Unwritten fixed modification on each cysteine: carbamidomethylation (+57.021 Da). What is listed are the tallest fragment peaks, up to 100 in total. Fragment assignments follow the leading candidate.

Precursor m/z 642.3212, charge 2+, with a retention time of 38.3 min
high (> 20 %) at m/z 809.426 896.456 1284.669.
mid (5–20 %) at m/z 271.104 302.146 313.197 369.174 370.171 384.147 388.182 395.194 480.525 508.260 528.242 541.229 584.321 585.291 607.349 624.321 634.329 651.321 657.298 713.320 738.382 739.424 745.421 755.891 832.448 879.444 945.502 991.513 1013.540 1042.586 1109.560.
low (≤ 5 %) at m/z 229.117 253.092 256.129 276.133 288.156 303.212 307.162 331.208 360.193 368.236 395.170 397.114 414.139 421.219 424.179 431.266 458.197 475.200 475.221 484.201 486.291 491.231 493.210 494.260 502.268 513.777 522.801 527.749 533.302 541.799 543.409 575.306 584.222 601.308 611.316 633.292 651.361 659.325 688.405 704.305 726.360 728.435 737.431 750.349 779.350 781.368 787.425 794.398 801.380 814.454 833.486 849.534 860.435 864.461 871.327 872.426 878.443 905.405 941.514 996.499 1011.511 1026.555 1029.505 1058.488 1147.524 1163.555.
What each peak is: 395.194 [y3+ +M(ox)TK]; 494.260 [y4+ +V]; 607.349 [y5+ +L]; 738.382 [y6+ +M]; 809.426 [y7+ +A]; 896.456 [y8+ +S]; 1109.560 [y10+ +NV]; 388.182 [b4+]; 475.221 [b5+ +S]; 745.421 [y7-CH4SO+]; 878.443 [y8-H2O+]; 879.444 [y8-NH3+]; 271.104 [b3-H2O+]; 370.171 [b4-H2O+]; 528.242 [b6-H2O+]; 872.426 [b9-NH3+]; 360.193 [internal-LVM(ox)]; 491.231 [internal-MLVM(ox)]
Rank 1: SSNVSAMLVM(ox)TK - near certain, 99%
Modified residues: oxidation on M10
Mass error: +1.4 ppm
Explained intensity: 27%
Bond coverage: 7 of 11

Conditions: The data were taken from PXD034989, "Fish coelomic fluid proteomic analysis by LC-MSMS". Enzyme: trypsin. Instrument for these spectra: timsTOF Pro.